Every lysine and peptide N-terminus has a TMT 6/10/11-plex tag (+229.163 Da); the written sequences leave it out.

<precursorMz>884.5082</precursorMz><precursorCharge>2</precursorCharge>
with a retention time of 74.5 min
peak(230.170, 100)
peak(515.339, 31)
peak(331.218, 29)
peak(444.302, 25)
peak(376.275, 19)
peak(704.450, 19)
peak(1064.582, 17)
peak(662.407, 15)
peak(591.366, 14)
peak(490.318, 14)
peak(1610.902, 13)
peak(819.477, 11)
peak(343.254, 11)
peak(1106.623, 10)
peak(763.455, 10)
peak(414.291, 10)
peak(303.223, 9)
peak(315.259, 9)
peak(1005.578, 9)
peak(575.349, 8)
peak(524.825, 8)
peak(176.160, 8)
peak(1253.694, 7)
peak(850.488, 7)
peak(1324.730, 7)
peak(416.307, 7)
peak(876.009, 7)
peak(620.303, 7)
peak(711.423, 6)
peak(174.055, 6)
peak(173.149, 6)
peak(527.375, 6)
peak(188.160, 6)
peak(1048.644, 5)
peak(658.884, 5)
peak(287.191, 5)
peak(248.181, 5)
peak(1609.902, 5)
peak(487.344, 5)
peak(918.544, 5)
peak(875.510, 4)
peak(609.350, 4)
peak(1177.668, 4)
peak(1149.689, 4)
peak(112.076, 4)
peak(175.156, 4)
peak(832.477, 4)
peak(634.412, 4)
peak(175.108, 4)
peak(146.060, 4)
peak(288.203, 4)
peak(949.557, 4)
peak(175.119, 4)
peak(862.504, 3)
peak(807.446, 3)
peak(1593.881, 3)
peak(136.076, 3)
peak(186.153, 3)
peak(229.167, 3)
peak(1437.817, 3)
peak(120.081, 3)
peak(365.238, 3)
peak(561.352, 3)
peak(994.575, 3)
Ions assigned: 120.081 [imm. F], 230.170 [intact tag], 303.223 [a1], 331.218 [b1], 376.275 [y1], 416.307 [a2], 444.302 [b2], 487.344 [a3], 490.318 [y2], 515.339 [b3], 591.366 [y3], 634.412 [a4], 662.407 [b4], 704.450 [y4], 763.455 [b5], 819.477 [y5], 832.477 [b6-H2O], 850.488 [b6], 875.510 [precursor-H2O(2+)], 876.009 [precursor-NH3(2+)], 918.544 [y6], 949.557 [b7], 1005.578 [y7], 1064.582 [b8], 1106.623 [y8], 1177.668 [b9], 1253.694 [y9], 1324.730 [y10], 1437.817 [y11]
Proposed sequence: TLAFTSVDLTNK (prob. 0.99)
PTMs: only the fixed ones
Calculated mass: 1767.0184 Da
Error: -9.4 ppm
Intensity explained: 68%
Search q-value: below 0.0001
Organism: Equus caballus

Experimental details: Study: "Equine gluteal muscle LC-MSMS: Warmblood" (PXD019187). Sampled organism(s): Equus caballus. Experimental condition: strain: Warmblood; material: gluteus medius muscle; mixed groups: myofibrillar myopathy and control horses in one TMT10 set; extract: RIPA buffer protein extract, tryptic peptides. The peptides result from digestion with trypsin. MS instrument: Q Exactive HF.